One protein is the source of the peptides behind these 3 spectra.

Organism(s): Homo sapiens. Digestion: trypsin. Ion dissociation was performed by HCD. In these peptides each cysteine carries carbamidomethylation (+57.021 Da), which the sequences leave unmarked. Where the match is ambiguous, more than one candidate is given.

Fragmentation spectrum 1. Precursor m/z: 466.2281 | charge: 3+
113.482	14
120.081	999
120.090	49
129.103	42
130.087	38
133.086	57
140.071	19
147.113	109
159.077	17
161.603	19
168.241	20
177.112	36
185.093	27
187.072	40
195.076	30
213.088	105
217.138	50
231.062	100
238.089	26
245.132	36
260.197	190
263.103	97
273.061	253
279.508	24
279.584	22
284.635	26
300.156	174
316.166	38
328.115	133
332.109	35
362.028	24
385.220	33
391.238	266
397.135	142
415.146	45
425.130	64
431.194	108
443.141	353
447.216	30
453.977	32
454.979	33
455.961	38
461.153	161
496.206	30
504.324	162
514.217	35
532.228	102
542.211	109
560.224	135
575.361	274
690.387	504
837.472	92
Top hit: ETDDVFDALMLK
Conf.: 0.99
Identified fragments:
* 147.11 = y1
* 260.20 = y2
* 391.24 = y3
* 504.32 = y4
* 575.36 = y5
* 690.39 = y6
* 461.15 = b4
* 560.22 = b5
* 129.10 = y1-H2O
* 130.09 = y1-NH3
* 213.09 = b2-H2O
* 328.12 = b3-H2O
* 443.14 = b4-H2O
* 542.21 = b5-H2O
* 532.23 = a5
* 159.08 = internal DA-CO
* 187.07 = internal DA
* 217.14 = internal LM-CO
* 231.06 = internal DD
* 245.13 = internal LM
* 263.10 = internal FD
* 300.16 = internal DAL
* 332.11 = internal TDD
* 431.19 = internal DALM
* 120.08 = immonium F

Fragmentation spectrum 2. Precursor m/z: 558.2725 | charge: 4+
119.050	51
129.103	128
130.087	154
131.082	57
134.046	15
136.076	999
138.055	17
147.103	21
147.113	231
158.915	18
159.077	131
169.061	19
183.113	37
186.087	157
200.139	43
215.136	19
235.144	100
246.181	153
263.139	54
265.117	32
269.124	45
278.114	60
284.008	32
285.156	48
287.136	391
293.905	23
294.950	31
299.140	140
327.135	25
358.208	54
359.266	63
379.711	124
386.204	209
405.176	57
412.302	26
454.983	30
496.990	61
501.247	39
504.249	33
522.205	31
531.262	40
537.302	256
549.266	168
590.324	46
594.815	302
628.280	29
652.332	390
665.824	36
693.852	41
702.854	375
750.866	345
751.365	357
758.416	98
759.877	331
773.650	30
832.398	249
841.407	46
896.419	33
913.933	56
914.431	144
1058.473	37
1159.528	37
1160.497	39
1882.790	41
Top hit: TGQVYYNTDDEREGGSVLVK
Conf.: 0.99
Identified fragments:
* 147.11 = y1
* 246.18 = y2
* 359.27 = y3
* 537.30 = y10 2+
* 594.82 = y11 2+
* 652.33 = y12 2+
* 702.85 = y13 2+
* 759.88 = y14 2+
* 841.41 = y15 2+
* 159.08 = b2
* 287.14 = b3
* 386.20 = b4
* 549.27 = b5
* 129.10 = y1-H2O
* 130.09 = y1-NH3
* 693.85 = y13-H2O 2+
* 750.87 = y14-H2O 2+
* 751.37 = y14-NH3 2+
* 832.40 = y15-H2O 2+
* 913.93 = y16-H2O 2+
* 914.43 = y16-NH3 2+
* 269.12 = b3-H2O
* 531.26 = b5-H2O
* 131.08 = a2
* 358.21 = a4
* 186.09 = internal GQ
* 235.14 = internal VY-CO
* 263.14 = internal VY
* 278.11 = internal YN
* 285.16 = internal GQV
* 299.14 = internal YY-CO
* 327.14 = internal YY
* 136.08 = immonium Y

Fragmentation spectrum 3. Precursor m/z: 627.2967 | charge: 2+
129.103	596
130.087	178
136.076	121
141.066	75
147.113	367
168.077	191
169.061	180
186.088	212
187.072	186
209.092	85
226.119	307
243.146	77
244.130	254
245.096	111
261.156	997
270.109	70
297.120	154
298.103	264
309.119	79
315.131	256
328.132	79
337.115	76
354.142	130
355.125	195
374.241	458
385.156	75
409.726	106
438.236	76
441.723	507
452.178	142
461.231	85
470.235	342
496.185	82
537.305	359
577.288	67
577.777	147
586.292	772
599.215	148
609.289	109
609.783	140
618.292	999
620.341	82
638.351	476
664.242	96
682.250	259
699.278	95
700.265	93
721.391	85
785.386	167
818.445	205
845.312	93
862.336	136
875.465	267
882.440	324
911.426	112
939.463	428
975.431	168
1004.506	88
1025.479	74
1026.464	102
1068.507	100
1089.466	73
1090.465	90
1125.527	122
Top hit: QGEGPM[Oxidation]TYLNK
Conf.: 0.99
Identified fragments:
* 147.11 = y1
* 261.16 = y2
* 374.24 = y3
* 537.31 = y4
* 638.35 = y5
* 785.39 = y6
* 882.44 = y7
* 441.72 = y7 2+
* 939.46 = y8
* 470.24 = y8 2+
* 1068.51 = y9
* 1125.53 = y10
* 186.09 = b2
* 315.13 = b3
* 129.10 = y1-H2O
* 130.09 = y1-NH3
* 243.15 = y2-H2O
* 244.13 = y2-NH3
* 620.34 = y5-H2O
* 721.39 = y6-CH4SO
* 818.45 = y7-CH4SO
* 409.73 = y7-CH4SO 2+
* 875.47 = y8-CH4SO
* 438.24 = y8-CH4SO 2+
* 461.23 = y8-H2O 2+
* 1004.51 = y9-CH4SO
* 168.08 = b2-H2O
* 169.06 = b2-NH3
* 297.12 = b3-H2O
* 298.10 = b3-NH3
* 354.14 = b4-H2O
* 355.13 = b4-NH3
* 452.18 = b5-NH3
* 599.22 = b6-NH3
* 699.28 = b7-H2O
* 700.27 = b7-NH3
* 862.34 = b8-H2O
* 975.43 = b9-H2O
* 1089.47 = b10-H2O
* 618.29 = prec-H2O 2+
* 187.07 = internal GE
* 245.10 = internal PM[Oxidation]
* 136.08 = immonium Y
* 1090.47 = b10-H2O 13C

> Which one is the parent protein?
Grainyhead-like protein 2 homolog (GRHL2, Q6ISB3).

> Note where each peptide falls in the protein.
QGEGPMTYLNK (262-272), TGQVYYNTDDEREGGSVLVK (493-512), ETDDVFDALMLK (545-556).

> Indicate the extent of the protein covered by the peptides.
That is 43 of 625 residues, so 7%.